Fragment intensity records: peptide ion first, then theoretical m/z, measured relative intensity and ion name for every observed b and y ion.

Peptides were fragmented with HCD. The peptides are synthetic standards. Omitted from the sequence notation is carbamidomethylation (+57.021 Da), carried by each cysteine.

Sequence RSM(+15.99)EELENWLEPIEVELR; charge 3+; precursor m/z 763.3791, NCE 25
175.119(2) [y1]
244.140(1) [b2]
288.203(3) [y2]
379.724(3) [y6^2]
381.676(1) [b6^2]
417.246(5) [y3]
428.250(50) [y7^2]
446.197(2) [b7^2]
492.772(3) [y8^2]
503.219(7) [b8^2]
516.314(7) [y4]
520.218(1) [b4]
549.314(1) [y9^2]
596.259(37) [b9^2]
642.353(2) [y10^2]
645.357(11) [y5]
649.261(4) [b5]
652.801(13) [b10^2]
717.322(8) [b11^2]
758.441(4) [y6]
762.345(8) [b6]
855.493(100) [y7]
891.388(13) [b7]
984.536(48) [y8]
1005.431(36) [b8]
1097.620(19) [y9]
1191.510(22) [b9]
1283.699(2) [y10]
1304.594(9) [b10]
1397.742(1) [y11]
1433.637(15) [b11]

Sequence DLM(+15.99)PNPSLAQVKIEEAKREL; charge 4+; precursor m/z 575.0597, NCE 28
132.102(4) [y1]
229.118(13) [b2]
308.692(4) [y5^2]
373.214(1) [y6^2]
376.154(16) [b3]
471.940(4) [y12^3]
494.277(2) [y8^2]
509.635(1) [y13^3]
558.325(3) [y9^2]
570.996(18) [y15^3]
607.859(3) [y10^2]
609.011(7) [y16^3]
616.378(1) [y5]
641.362(100) [y17^3]
671.888(3) [y11^2]
690.373(26) [y18^3]
707.407(9) [y12^2]
745.420(2) [y6]
763.949(6) [y13^2]
807.465(4) [y14^2]
855.991(61) [y15^2]
874.463(2) [y7]
913.013(5) [y16^2]
961.539(1) [y17^2]
987.547(1) [y8]

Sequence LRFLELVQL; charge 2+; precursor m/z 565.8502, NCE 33
132.102(10) [y1]
260.160(14) [y2]
270.192(2) [b2]
330.197(2) [b5^2]
359.229(2) [y3]
386.739(4) [b6^2]
417.261(1) [b3]
436.274(1) [b7^2]
530.345(5) [b4]
659.388(55) [b5]
772.472(100) [b6]
871.540(74) [b7]
999.599(17) [b8]
1017.609(1) [y8]

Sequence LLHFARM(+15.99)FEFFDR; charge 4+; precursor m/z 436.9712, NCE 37
175.119(86) [y1]
182.621(1) [b3^2]
219.111(6) [y3^2]
227.175(4) [b2]
290.146(56) [y2]
292.645(1) [y4^2]
295.830(1) [b7^3]
364.234(21) [b3]
369.724(13) [b6^2]
437.214(100) [y3]
443.242(14) [b7^2]
485.913(3) [b11^3]
511.303(1) [b4]
516.776(3) [b8^2]
524.255(1) [b12^3]
581.297(2) [b9^2]
582.340(1) [b5]
584.283(32) [y4]
617.787(1) [y9^2]
691.322(2) [y10^2]
713.325(2) [y5]
738.441(2) [b6]
860.394(1) [y6]
885.476(1) [b7]

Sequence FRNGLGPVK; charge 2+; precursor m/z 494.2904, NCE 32
147.113(45) [y1]
246.181(3) [y2]
304.177(4) [b2]
323.177(2) [b6^2]
343.234(10) [y3]
371.703(10) [b7^2]
400.255(12) [y4]
418.220(2) [b3]
420.756(2) [y8^2]
475.241(3) [b4]
570.361(2) [y6]
588.325(15) [b5]
645.347(100) [b6]
684.404(7) [y7]
742.399(4) [b7]
841.468(42) [b8]

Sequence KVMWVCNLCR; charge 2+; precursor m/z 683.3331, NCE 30
175.119(25) [y1]
228.171(13) [b2]
335.150(6) [y2]
359.211(12) [b3]
504.231(3) [y7^2]
545.290(5) [b4]
562.277(9) [y4]
569.751(4) [y8^2]
644.359(5) [b5]
722.307(45) [y5]
821.376(51) [y6]
918.432(4) [b7]
1007.455(56) [y7]
1138.495(100) [y8]
1237.564(31) [y9]

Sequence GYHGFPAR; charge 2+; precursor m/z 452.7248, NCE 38
175.119(31) [y1]
246.156(2) [y2]
342.682(43) [y6^2]
343.209(14) [y3]
358.151(8) [b3]
415.172(3) [b4]
490.277(17) [y4]
547.299(100) [y5]
562.241(1) [b5]
684.358(14) [y6]

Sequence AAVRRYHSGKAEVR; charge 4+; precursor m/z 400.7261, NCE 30
143.081(6) [b2]
175.119(30) [y1]
237.637(11) [y4^2]
274.187(100) [y2]
285.496(8) [b7^3]
301.685(8) [y5^2]
330.195(6) [y6^2]
333.514(5) [b9^3]
373.711(8) [y7^2]
376.212(45) [b10^3]
399.892(45) [b11^3]
403.230(78) [y3]
427.741(23) [b7^2]
442.906(10) [b12^3]
471.257(6) [b8^2]
474.267(87) [y4]
499.768(75) [b9^2]
563.815(96) [b10^2]
659.383(6) [y6]
746.416(6) [y7]

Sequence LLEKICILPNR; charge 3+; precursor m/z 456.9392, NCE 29
175.119(16) [y1]
193.611(6) [y3^2]
227.175(21) [b2]
289.162(3) [y2]
379.217(13) [b6^2]
386.215(100) [y3]
484.313(4) [b4]
499.299(42) [y4]
507.300(23) [y8^2]
571.821(68) [y9^2]
612.383(12) [y5]
628.363(52) [y10^2]
757.428(18) [b6]
772.413(27) [y6]
870.512(18) [b7]
885.497(24) [y7]